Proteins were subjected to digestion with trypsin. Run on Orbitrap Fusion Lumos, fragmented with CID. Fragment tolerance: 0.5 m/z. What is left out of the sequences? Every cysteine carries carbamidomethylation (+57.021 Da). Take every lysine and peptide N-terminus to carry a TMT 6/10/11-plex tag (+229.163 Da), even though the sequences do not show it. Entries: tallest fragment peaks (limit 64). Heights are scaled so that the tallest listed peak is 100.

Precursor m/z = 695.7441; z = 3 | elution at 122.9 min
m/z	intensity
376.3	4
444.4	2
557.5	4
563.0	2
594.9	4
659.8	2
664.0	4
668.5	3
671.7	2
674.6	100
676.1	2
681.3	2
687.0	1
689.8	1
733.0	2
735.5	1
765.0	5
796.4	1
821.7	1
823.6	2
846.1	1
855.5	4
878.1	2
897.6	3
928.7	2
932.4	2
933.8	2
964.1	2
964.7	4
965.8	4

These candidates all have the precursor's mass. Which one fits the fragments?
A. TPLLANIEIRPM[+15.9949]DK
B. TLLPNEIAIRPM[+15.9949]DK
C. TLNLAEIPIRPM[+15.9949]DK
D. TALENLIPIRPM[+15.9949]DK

B, peptide TLLPNEIAIRPM[+15.9949]DK.

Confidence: 0.99
Ions assigned: 376.3 y1, 444.4 b2, 557.5 b3, 594.9 y8^2, 676.1 b10^2, 735.5 y4, 765.0 y11^2, 855.5 b13^2, 897.6 b6